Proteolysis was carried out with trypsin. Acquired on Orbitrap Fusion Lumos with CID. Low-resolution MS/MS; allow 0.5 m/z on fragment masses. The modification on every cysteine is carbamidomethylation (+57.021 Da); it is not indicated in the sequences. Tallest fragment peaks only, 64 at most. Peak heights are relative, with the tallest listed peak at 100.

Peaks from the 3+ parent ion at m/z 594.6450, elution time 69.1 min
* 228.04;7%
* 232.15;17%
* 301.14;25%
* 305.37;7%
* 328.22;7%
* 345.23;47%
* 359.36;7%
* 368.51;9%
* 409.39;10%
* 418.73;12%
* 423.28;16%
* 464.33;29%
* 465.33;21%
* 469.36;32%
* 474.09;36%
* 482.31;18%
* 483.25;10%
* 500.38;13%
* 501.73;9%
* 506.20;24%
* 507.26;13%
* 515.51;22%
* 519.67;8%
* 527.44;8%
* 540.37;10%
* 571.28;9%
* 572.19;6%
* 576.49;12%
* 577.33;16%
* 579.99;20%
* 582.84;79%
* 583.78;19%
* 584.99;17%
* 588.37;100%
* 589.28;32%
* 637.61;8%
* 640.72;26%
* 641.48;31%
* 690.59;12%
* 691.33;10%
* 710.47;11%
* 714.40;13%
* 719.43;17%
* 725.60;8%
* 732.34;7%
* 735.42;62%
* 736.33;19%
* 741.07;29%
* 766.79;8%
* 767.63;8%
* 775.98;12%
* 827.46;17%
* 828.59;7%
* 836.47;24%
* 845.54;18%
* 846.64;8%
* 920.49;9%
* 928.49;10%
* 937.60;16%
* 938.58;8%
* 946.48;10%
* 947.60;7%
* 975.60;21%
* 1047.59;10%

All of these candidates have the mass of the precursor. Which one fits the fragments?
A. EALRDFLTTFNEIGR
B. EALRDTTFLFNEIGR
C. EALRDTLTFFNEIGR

A (EALRDFLTTFNEIGR). Match counts for b and y ions: 18 for A, 10 for B and 10 for C.

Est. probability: 99%
Labelled peaks: y2 = 232.15, y3 = 345.23, y5 = 588.37, y6 = 735.42, y7 = 836.47, y7 2+ = 418.73, y8 = 937.60, y8 2+ = 469.36, b6 = 732.34, b7 = 845.54, b7 2+ = 423.28, b8 = 946.48, b9 = 1047.59, b12 2+ = 719.43, b13 2+ = 775.98, y3-NH3 = 328.22, y5-NH3 = 571.28, y8-NH3 = 920.49, b6-H2O = 714.40, b8-H2O = 928.49, b9-H2O 2+ = 515.51, b12-H2O 2+ = 710.47, b8 2+ or y4 = 474.09, y5 13C = 589.28, y6 13C = 736.33, b7 13C = 846.64, y8 13C = 938.58, b8 13C = 947.60